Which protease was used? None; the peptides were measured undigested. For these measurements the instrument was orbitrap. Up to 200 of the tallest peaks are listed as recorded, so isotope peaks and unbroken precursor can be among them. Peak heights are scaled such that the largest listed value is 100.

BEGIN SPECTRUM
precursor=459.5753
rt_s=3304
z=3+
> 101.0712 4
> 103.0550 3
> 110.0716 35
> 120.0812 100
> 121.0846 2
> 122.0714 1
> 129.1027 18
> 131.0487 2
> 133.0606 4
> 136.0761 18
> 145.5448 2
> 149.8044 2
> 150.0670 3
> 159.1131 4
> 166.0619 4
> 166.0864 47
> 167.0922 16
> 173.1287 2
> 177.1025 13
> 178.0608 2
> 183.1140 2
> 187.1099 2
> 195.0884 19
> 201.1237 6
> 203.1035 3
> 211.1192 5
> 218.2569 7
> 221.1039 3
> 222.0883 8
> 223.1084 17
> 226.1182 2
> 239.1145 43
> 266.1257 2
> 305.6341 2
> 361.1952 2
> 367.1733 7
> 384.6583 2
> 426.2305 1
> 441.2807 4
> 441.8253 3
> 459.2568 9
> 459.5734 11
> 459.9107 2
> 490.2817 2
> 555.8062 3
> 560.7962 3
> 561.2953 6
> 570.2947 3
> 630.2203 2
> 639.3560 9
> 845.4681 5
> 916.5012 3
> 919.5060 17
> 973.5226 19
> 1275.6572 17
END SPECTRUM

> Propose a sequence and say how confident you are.
THQENKRLFGF (confidence 0.99)

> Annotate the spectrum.
immonium Q 101.0712
immonium H 110.0716
immonium F 120.0812
immonium F 13C 121.0846
y1 166.0864
a2 211.1192
b2-H2O 221.1039
y2 223.1084
b2 239.1145
int. HQ 266.1257
b5(2+) 305.6341
b3 367.1733
precursor(3+) 459.5734
precursor(3+) 13C 459.9107
y9-H2O(2+) 560.7962
y9-NH3(2+) 561.2953
y5 639.3560
y10 1275.6572

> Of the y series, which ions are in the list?
y1, y2, y5 and y10.

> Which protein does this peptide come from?
DCC-interacting protein 13-alpha (APPL1, Q9UKG1), residues 576 to 586.

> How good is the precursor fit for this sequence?
Using the theoretical m/z of 459.5738, one obtains an error of +3.2 ppm.

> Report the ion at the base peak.
Assignment for m/z 120.0812: immonium F, i.e. the immonium ion of phenylalanine.